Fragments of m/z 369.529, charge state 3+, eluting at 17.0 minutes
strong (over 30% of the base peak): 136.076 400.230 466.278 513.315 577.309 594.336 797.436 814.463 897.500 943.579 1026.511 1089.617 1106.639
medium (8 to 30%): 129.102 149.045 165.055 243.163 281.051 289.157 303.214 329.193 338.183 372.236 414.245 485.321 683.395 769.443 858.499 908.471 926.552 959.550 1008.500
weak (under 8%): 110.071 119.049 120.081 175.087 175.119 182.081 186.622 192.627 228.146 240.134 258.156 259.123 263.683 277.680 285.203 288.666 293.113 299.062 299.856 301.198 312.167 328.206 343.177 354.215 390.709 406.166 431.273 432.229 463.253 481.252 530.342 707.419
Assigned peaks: 182.081 is y1, 228.146 is b2, 192.627 is b3^2, 277.680 is b5^2, 683.395 is b6, 797.436 is b7, 463.253 is b8^2, 293.113 is y2-NH3, 390.709 is b7-NH3^2, 908.471 is b8-NH3, 769.443 is a7, 136.076 is immonium Y
Top hit: RARAVENQY
Posterior probability: 0.90
Calculated mass: 1105.5629 Da
Intensity explained: 15%
Source protein: SH2B adapter protein 2 (SH2B2, O14492)
Residues: 621-629
Organism: Homo sapiens
Observed mass: 1105.565 Da
Order not fixed by the main ion series: R1-A2, A4-V5
Likely interfering peptide: TRAALQKRY, charge 3, m/z 369.55; its peaks: 258.156 is b2, 329.193 is b3, 338.183 is y2, 400.230 is b4, 466.278 is y3, 513.315 is b5, 594.336 is y4, 707.419 is y5

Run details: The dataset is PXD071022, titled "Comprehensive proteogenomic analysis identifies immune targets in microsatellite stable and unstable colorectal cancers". Source species: Homo sapiens. Experimental condition: material: primary tumor tissue (colon); clinical group: colorectal adenocarcinoma; extract: HLA class I peptides (W6/32 immunoprecipitation). Keep in mind that nobody digested this sample with a protease before measuring it. Instrument: Orbitrap Ascend.